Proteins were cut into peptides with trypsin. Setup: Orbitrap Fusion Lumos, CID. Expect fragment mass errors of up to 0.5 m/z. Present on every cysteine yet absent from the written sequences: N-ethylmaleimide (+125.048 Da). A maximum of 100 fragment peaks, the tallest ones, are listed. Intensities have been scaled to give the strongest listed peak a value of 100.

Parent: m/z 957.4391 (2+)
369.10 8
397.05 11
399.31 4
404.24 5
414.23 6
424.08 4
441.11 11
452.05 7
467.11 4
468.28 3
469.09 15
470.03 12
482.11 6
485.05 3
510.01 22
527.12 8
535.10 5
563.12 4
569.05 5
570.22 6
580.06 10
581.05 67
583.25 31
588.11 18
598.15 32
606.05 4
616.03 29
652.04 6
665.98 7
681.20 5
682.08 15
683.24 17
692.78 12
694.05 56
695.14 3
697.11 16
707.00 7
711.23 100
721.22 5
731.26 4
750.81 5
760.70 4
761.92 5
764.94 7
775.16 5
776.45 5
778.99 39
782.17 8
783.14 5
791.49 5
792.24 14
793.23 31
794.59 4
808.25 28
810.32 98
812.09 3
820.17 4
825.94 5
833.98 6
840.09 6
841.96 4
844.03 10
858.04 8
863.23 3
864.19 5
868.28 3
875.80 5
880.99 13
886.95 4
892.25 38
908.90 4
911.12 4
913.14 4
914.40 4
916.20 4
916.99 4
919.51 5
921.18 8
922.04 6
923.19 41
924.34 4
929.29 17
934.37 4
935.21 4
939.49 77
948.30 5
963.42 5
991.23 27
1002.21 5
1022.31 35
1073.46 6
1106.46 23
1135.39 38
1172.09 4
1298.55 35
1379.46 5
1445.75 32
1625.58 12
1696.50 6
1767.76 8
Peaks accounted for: 404.24 = y4+, 441.11 = a4+, 452.05 = b4-NH3+, 469.09 = b4+, 535.10 = y5+, 588.11 = a5+ or y6-H2O+, 598.15 = b5-H2O+, 606.05 = y6+, 616.03 = b5+, 707.00 = y7+, 778.99 = b6+, 792.24 = y14++, 808.25 = y8+, 864.19 = a7+, 892.25 = b7+, 923.19 = y9+, 924.34 = y9+ M+1, 948.30 = prec-H2O++, 991.23 = b8+, 1022.31 = y10+, 1106.46 = b9+, 1135.39 = y11+, 1298.55 = y12+, 1379.46 = b12+, 1445.75 = y13+, 1625.58 = b14+, 1696.50 = b15+, 1767.76 = b16+
Top candidate: [Gln->pyro-Glu]-QYGHFYLVDTTAMDAAK, probability 99%
Theoretical neutral mass: 1912.8665 Da
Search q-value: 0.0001